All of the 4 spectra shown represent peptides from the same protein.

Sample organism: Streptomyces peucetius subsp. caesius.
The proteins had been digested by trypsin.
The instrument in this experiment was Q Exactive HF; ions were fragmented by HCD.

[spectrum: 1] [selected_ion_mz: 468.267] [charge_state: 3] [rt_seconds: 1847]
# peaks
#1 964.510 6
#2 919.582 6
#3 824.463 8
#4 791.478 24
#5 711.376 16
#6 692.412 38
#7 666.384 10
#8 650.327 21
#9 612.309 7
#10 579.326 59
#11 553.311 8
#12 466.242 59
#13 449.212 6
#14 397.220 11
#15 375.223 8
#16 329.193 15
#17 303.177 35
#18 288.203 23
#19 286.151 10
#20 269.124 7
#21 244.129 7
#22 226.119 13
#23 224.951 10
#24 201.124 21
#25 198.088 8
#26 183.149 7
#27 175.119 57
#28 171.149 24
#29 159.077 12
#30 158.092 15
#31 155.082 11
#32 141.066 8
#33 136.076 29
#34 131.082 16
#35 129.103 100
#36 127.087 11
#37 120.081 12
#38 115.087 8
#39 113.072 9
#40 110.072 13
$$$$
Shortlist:
1. ASGPGNKVILYGAR	0.99
Fragment annotation:
y1 +R	175.119
y3 +GA	303.177
y4 +Y	466.242
y5 +L	579.326
y6 +I	692.412
y7 +V	791.478
y8 +K	919.582
y13^2	666.384
b2 +AS	159.077
b7	612.309
b8 +V	711.376
b9 +I	824.463
y1-NH3	158.092
y3-NH3	286.151
y4-NH3	449.212
b2-H2O	141.066
b3-H2O	198.088
a2	131.082
int(GP-CO)	127.087
int(GP)	155.082
int(PGN)	269.124
int(PGNK)	397.220
imm. Y	136.076

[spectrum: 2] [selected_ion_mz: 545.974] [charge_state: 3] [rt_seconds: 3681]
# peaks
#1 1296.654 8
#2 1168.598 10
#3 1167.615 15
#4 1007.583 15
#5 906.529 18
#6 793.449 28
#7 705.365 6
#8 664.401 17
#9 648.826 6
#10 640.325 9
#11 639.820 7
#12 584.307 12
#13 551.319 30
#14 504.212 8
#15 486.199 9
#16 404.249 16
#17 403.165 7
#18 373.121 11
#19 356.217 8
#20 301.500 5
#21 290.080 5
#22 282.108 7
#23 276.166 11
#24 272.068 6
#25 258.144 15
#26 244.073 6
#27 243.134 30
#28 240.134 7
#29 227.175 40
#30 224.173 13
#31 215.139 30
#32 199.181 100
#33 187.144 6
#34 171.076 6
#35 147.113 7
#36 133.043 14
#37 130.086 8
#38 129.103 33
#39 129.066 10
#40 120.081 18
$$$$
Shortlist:
1. LLIEC(cam)TLEIFKEK	0.99
Fragment annotation:
y1 +K	147.113
y3 +KE	404.249
y4 +F	551.319
y4^2	276.166
y5 +I	664.401
y6 +E	793.449
y7 +L	906.529
y8 +T	1007.583
y9 +C(cam)	1167.615
y9^2	584.307
y10 +E	1296.654
y10^2	648.826
y11^2 +I	705.365
b2 +LL	227.175
y1-H2O	129.103
y1-NH3	130.086
y2-H2O	258.144
y10-H2O^2	639.820
y10-NH3^2	640.325
a2	199.181
int(TL-CO)	187.144
int(TL)	215.139
int(IE)	243.134
int(EC(cam)-H2O)	272.068
int(EC(cam))	290.080
int(LIE)	356.217
int(IEC(cam))	403.165
int(IEC(cam)T)	504.212
imm. F	120.081
imm. C(cam)	133.043

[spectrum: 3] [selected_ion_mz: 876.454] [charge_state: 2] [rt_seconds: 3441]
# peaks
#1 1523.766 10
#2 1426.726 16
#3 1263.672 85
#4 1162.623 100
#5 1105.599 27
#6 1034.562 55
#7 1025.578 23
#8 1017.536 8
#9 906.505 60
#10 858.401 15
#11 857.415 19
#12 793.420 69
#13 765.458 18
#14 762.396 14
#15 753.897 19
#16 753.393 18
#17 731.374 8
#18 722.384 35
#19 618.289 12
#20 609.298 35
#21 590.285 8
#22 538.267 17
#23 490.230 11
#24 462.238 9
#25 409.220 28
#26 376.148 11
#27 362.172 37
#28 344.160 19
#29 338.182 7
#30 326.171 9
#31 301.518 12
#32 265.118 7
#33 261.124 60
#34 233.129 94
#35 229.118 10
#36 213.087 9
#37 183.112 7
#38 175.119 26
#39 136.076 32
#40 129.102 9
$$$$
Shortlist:
1. LDPYTGAQLALAEAYR	0.99
Fragment annotation:
y1 +R	175.119
y2 +Y	338.182
y3 +A	409.220
y4 +E	538.267
y5 +A	609.298
y6 +L	722.384
y7 +A	793.420
y8 +L	906.505
y9 +Q	1034.562
y10 +A	1105.599
y11 +G	1162.623
y12 +T	1263.672
y13 +Y	1426.726
y14^2 +P	762.396
b2 +LD	229.118
b3 +P	326.171
b5 +YT	590.285
y9-NH3	1017.536
y14-H2O^2	753.393
int(DP)	213.087
int(PY-CO)	233.129
int(PY)	261.124
int(YT)	265.118
int(PYT-H2O)	344.160
int(PYT)	362.172
int(DPY)	376.148
int(PYTGA)	490.230
int(PYTGAQ)	618.289
imm. Y	136.076
y14-H2O^2 13C	753.897

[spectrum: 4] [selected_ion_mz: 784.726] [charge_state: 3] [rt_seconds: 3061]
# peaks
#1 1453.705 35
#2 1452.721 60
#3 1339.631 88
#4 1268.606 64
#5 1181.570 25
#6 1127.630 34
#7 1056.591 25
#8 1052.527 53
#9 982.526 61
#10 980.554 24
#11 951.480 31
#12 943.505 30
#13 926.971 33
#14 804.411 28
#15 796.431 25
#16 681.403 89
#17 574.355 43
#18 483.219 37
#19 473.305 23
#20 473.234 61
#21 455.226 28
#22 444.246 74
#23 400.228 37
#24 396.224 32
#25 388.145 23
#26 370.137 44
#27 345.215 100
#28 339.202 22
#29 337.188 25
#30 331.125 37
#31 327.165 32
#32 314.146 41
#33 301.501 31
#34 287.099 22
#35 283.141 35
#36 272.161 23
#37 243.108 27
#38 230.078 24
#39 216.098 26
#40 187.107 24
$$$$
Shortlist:
1. TGGDGIGGVSVLASETFDDTKPTK	0.99
Fragment annotation:
y3 +PTK	345.215
y4 +K	473.305
y5 +T	574.355
y7 +DD	804.411
y8 +F	951.480
y9 +T	1052.527
y10 +E	1181.570
y11 +S	1268.606
y12 +A	1339.631
y13 +L	1452.721
b3 +TGG	216.098
b4 +D	331.125
b5 +G	388.145
b5-H2O	370.137
b6-H2O	483.219
int(VS)	187.107
int(GGD)	230.078
int(LAS)	272.161
int(GGDG)	287.099

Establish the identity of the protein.
Phosphoribosylformylglycinamidine synthase subunit PurL (purL, A0ABY6I7X6).

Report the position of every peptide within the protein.
ASGPGNKVILYGAR (208-221), TGGDGIGGVSVLASETFDDTKPTK (222-245), LLIECTLEIFKEK (259-271), LDPYTGAQLALAEAYR (481-496).

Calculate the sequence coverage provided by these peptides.
The coverage comes to 67 of 749 residues, or 9%.